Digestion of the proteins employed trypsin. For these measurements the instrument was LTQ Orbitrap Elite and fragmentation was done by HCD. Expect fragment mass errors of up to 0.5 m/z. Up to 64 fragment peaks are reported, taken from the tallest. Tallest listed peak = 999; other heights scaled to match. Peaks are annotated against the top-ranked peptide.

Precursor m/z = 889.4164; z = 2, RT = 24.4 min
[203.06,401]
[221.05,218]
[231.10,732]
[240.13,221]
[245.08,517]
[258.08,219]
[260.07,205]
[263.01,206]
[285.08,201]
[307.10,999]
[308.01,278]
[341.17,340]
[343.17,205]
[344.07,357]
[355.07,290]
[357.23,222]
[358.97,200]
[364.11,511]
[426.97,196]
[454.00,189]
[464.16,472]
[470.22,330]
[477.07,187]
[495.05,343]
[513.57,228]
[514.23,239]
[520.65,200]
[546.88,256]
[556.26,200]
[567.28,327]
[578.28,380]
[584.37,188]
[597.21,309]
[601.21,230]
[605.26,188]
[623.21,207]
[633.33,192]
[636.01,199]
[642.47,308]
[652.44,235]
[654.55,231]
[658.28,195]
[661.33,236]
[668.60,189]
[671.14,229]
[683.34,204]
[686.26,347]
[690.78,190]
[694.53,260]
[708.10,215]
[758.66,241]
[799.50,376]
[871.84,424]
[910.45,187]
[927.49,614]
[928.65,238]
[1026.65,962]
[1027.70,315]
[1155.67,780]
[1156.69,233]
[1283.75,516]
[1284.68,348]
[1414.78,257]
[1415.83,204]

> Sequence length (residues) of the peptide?
15 amino acid residues.

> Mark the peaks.
y2 (263.01); y3 (364.11); y4 (495.05); y5 (623.21); b3 (341.17); b4 (470.22); b5 (584.37); b6 (671.14); b7 (799.50); b8 (927.49); b9 (1026.65); b10 (1155.67); b10^2 (578.28); b11 (1283.75); b11^2 (642.47); b12 (1414.78); b12^2 (708.10); b13^2 (758.66); y4-H2O (477.07); y5-H2O (605.26); b5-NH3 (567.28); b8-NH3 (910.45); a5 (556.26); b8 M+1 (928.65); b9 M+1 (1027.70); b10 M+1 (1156.69); b11 M+1 (1284.68); b12 M+1 (1415.83)

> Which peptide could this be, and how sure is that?
KVIENSQQVEQMTED
Match confidence: 0.99
Not ruled out: none found